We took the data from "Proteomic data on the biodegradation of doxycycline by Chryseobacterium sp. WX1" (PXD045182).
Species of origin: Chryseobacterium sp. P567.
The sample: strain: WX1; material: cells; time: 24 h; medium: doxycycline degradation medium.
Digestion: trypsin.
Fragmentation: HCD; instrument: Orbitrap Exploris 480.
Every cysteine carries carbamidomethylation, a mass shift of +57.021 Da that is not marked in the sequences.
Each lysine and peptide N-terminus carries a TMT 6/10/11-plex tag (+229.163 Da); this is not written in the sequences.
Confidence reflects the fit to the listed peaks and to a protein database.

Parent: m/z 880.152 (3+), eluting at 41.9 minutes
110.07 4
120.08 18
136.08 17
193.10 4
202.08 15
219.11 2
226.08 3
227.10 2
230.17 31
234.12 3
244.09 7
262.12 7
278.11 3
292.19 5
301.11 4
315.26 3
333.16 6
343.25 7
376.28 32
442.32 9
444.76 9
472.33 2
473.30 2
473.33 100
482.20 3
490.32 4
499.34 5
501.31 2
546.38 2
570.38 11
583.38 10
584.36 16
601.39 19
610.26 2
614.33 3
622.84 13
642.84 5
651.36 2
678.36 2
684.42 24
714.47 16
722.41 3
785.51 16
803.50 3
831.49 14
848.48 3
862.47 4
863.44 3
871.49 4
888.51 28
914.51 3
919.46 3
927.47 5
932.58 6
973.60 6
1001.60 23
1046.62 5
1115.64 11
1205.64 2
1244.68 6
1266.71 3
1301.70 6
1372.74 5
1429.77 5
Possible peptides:
1) LVGANFGLNEGAGYNFAIQPK [0.99]
Chemical formula: C116[13C]8H190N28[15N]2O33 | Intensity explained: 82% | Bond coverage: 20 of 20 | Specificity: one end was not made by the enzyme | Order not shown by the fragments: none
Fragment ions: {"immonium F": 120.08, "immonium Y": 136.08, "FA internal": 219.11, "NE-H2O internal": 226.08, "whole tag": 230.17, "NF-CO internal": 234.12, "NE internal": 244.09, "NF internal": 262.12, "YN internal": 278.11, "NEG internal": 301.11, "a1": 315.26, "ANF internal": 333.16, "b1": 343.25, "y1": 376.28, "b2": 442.32, "y2": 473.33, "GYNF internal": 482.20, "b3": 499.34, "b4": 570.38, "y3-H2O": 583.38, "y3-NH3": 584.36, "y3": 601.39, "b5": 684.42, "y4": 714.47, "y5": 785.51, "a6": 803.50, "b6": 831.49, "b7-NH3": 871.49, "b7": 888.51, "y6": 932.58, "a8": 973.60, "b8": 1001.60, "y7": 1046.62, "b9": 1115.64, "b10": 1244.68, "y9": 1266.71, "b11": 1301.70, "b12": 1372.74, "b13": 1429.77}